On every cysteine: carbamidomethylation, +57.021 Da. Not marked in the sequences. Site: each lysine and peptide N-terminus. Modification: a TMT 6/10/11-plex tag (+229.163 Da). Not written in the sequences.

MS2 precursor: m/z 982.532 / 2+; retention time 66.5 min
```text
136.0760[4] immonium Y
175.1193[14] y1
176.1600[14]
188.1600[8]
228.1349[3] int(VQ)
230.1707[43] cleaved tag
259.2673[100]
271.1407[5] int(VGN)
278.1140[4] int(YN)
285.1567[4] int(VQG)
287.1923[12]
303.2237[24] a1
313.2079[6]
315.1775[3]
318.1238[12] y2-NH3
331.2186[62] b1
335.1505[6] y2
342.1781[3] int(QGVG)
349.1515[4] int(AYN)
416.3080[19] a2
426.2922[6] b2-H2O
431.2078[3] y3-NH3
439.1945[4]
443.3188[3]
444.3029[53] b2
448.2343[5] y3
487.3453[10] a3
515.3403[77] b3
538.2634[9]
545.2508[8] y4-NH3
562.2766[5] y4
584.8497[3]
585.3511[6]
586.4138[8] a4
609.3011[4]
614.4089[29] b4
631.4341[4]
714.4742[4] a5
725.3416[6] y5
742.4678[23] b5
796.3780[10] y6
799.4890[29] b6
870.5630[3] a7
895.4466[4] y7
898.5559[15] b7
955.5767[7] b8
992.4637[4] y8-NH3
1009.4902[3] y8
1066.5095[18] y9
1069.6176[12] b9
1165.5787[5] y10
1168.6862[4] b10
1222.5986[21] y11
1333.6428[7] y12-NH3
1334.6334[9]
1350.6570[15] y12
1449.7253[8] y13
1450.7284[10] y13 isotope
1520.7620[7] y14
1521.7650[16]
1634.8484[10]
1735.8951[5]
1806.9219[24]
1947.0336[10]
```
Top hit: TIAVQGVGNVAYNLCR
ID confidence: confident
Share of listed intensity explained: 71%
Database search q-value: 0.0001
Protein match: Leucine dehydrogenase (yqiT, P54531)
Residues: 175-190
Protein's organism: Bacillus subtilis
Measured neutral mass: 1963.049 Da
Order not shown by the fragments: none

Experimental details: The sample comes from Bacillus subtilis PY79. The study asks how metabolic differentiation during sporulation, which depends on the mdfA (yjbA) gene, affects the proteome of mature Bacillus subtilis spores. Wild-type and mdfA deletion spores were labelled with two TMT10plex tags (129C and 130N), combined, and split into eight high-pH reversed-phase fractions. Experimental condition: strain: PY79; material: mature spores; extract: high pH reversed-phase peptide fraction; fraction: 6. Enzyme: trypsin. Instrument of acquisition: Orbitrap Fusion.